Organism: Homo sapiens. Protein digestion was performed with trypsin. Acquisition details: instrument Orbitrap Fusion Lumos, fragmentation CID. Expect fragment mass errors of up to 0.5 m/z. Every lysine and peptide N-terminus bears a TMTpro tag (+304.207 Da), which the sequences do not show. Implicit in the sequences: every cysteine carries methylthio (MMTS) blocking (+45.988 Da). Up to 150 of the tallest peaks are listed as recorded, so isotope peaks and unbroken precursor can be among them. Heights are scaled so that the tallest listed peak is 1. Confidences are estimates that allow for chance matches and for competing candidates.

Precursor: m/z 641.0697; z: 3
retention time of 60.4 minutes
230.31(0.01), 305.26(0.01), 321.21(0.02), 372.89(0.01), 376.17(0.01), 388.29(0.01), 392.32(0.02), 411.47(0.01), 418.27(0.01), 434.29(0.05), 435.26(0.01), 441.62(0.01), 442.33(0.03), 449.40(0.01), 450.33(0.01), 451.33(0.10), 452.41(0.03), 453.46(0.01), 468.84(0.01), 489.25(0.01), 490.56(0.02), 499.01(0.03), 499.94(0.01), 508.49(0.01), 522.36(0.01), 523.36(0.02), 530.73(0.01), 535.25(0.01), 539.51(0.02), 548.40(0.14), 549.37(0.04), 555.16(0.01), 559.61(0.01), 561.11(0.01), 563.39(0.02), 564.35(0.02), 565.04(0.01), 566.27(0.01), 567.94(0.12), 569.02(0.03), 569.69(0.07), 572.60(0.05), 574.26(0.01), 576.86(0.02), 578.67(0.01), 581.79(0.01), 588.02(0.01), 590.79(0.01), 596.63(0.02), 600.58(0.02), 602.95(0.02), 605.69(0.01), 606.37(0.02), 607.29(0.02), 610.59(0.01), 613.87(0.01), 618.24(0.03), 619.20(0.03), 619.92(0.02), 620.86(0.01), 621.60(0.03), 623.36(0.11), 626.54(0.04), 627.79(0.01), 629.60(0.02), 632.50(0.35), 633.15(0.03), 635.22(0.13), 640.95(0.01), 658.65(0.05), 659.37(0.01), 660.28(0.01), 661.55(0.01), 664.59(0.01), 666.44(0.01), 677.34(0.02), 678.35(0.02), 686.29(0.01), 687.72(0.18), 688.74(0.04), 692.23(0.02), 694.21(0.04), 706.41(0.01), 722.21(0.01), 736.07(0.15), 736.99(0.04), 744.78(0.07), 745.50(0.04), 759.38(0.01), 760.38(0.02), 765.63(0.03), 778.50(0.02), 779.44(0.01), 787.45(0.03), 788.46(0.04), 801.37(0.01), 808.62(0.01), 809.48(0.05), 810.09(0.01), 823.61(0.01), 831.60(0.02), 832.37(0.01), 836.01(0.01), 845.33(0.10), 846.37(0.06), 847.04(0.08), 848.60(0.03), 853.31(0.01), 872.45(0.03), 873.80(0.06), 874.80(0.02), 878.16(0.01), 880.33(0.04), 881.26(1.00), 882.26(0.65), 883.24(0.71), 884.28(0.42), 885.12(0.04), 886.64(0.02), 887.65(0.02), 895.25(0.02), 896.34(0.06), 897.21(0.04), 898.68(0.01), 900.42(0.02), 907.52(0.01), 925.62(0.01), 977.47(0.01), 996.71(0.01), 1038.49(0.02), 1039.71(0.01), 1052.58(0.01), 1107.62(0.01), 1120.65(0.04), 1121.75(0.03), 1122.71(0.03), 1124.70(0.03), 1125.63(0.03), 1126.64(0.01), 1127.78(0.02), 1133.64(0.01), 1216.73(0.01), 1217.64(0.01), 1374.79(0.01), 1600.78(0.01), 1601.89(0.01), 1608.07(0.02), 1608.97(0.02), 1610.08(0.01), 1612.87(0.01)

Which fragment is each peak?
451.33,y1
883.24,y2
442.33,y2^2
499.01,y3^2
572.60,y4^2
623.36,y5^2
658.65,y6^2
694.21,y7^2
744.78,y8^2
606.37,b3
778.50,b5
1038.49,b7
736.07,b8^2
635.22,prec-H2O^3
452.41,y1 13C
779.44,b5 13C
884.28,y2 13C

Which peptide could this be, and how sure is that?
ETAATFLKK, 99%

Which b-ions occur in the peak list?
b3, b5, b7 and b8.

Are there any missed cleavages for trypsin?
Yes; the enzyme missed 1, after K8.